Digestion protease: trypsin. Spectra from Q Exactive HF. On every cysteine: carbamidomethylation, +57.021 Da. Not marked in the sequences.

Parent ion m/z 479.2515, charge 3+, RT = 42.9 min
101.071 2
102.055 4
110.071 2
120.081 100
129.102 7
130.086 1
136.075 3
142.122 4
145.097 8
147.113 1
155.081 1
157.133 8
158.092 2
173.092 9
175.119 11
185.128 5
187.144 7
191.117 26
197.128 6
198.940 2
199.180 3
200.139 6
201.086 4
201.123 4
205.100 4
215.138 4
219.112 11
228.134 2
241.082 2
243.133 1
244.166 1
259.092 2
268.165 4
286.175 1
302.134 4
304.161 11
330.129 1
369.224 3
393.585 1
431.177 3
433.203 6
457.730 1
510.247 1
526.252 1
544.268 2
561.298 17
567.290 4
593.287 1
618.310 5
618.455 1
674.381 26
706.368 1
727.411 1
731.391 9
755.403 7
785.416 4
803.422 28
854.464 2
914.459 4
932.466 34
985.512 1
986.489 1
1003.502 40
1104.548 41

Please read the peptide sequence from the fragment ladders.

Neutral mass 1434.733 Da (precursor m/z 479.2515, 3+).

y-ion series, C-terminus onward, starting at 19.018 (water plus a proton):
y1 175.119: +156.101 = R
y2 304.161: +129.042 = E
y3 433.203: +129.042 = E
y4 561.298: +128.095 = K
y5 674.381: +113.083 = L/I
y6 803.422: +129.041 = E
y7 932.466: +129.044 = E
y8 1003.502: +71.036 = A
y9 1104.548: +101.046 = T
From the last y ion up to MH+: 331.19 = a gap that this step does not resolve

Result: [gap 331.19]TAEELKEER, incomplete where a mass is shown. I and L are not distinguished.

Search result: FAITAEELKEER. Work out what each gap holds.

The gap of 331.19 is FAI, calculated 331.190.
Its calculated mass is 1434.735 Da, and the precursor gives 1434.733.

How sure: 99%
Labelled peaks: 120.081 imm. F; 1104.548 y9; 1003.502 y8; 932.466 y7; 803.422 y6; 191.117 a2; 674.381 y5; 561.298 y4; 175.119 y1; 304.161 y2; 219.112 b2; 173.092 internal TA; 157.133 internal AI-CO; 145.097 internal TA-CO; 187.144 internal IT-CO; 433.203 y3; 197.128 internal IT-H2O; 185.128 internal AI; 215.138 internal IT; 201.086 internal AE; 785.416 y6-H2O; 302.134 internal TAE; 914.459 y7-H2O; 268.165 internal AIT-H2O; 102.055 imm. E; 431.177 internal TAEE; 158.092 y1-NH3; 259.092 internal EE; 241.082 internal EE-H2O; 544.268 y4-NH3; 330.129 internal AEE; 155.081 internal TA-H2O; 457.730 y7-H2O++; 243.133 internal EL; 286.175 internal AIT